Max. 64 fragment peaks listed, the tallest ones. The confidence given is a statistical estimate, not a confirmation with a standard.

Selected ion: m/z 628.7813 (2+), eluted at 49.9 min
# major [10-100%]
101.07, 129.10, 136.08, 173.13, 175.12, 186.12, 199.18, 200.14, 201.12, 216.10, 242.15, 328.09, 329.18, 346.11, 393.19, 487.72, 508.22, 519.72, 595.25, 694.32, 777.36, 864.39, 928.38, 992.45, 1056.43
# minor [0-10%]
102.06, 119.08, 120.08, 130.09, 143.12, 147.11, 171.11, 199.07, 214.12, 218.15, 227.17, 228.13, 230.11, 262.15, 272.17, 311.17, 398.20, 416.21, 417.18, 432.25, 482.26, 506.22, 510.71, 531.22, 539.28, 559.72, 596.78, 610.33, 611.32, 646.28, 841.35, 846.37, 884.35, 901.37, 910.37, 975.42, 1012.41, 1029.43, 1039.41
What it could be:
#1 SLQSM[+15.9949]VSDMSR: 99%
Modifications: oxidation on M5
Molecular formula: C48H85N15O20S2
Theoretical neutral mass: 1255.5537 Da
Error: -4.5 ppm
Residues whose order the peaks leave open: S1-L2
Explained peaks: y1 175.12, y2 262.15, y3 393.19, y4 508.22, y5 595.25, y6 694.32, y7 841.35, y8 928.38, y9 1056.43, b2 201.12, b3 329.18, b4 416.21, y7-CH4SO 777.36, y8-CH4SO 864.39, y8-H2O 910.37, y9-CH4SO 992.45, y9-NH3 1039.41, y9-H2O 2+ 519.72, b3-H2O 311.17, b4-H2O 398.20, b8-H2O 846.37, a2 173.13, precursor-CH4SO 2+ 596.78, int. QS 216.10, int. LQ 242.15, imm(Q) 101.07

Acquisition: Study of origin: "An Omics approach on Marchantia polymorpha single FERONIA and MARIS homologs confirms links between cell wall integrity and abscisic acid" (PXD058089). Species: Marchantia polymorpha. Proteins were subjected to digestion with trypsin. Instrument used: Q Exactive Plus. Fragmentation used: HCD.